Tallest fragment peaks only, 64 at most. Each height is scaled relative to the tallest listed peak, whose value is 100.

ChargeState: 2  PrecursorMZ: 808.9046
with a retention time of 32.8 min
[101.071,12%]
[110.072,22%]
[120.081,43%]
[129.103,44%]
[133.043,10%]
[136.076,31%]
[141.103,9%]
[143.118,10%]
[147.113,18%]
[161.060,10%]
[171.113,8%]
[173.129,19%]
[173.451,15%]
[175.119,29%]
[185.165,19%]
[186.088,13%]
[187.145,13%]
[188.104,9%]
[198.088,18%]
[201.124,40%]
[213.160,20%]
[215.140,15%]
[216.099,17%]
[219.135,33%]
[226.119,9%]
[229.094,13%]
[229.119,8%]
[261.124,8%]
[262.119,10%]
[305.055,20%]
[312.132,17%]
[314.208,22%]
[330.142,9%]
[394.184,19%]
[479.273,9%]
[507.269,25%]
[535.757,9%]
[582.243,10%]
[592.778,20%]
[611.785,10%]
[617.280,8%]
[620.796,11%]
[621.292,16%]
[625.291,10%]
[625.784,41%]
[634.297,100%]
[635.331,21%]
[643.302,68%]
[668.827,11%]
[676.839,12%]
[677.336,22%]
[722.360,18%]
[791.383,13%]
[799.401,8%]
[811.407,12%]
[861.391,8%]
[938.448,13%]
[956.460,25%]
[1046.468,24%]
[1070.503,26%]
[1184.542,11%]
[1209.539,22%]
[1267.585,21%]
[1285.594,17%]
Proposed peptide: GQAHIQSSFNNTIVT
Confidence in the match: very strong
Chemical formula: C69H109N21O24
Monoisotopic mass: 1615.7954 Da
Precursor error: -0.5 ppm
Intensity explained: 62%
Backbone bonds with an ion: 10 of 14
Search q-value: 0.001
Order not fixed by the main ion series: G1-Q2, A3-H4, S8-F9, V14-T15
Fragment ions:
  634.30 b12-H2O++
  643.30 b12++
  120.08 imm(F)
  201.12 y2-H2O
  219.14 y2
  1070.50 b10
  956.46 b9
  507.27 b5
  314.21 y3-H2O
  110.07 imm(H)
  1267.59 b12-H2O
  635.33 b6
  592.78 b11++
  213.16 IV internal
  394.18 b4
  185.17 IV-CO internal
  722.36 b7
  198.09 QS-H2O internal
  216.10 QS internal
  312.13 NNT-H2O internal
  1285.59 b12
  215.14 TI internal
  938.45 b9-H2O
  229.09 NN internal
  791.38 b8-H2O
  186.09 b2
  187.15 TI-CO internal
  101.07 imm(Q)
  1184.54 b11
  262.12 FN internal
  188.10 QS-CO internal
  479.27 a5
  330.14 NNT internal
  535.76 b10++

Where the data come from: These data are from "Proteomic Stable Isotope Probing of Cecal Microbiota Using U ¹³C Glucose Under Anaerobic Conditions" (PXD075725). Conditions of this sample: organism: mouse cecal microbiota; treatment: 100% U-13C glucose labelling; medium: deoxygenated M9 medium with 0.3 g/L sodium thioglycolate; setting: anaerobic incubation. Proteins were proteolysed with trypsin. Instrument: Orbitrap Fusion Lumos, HCD.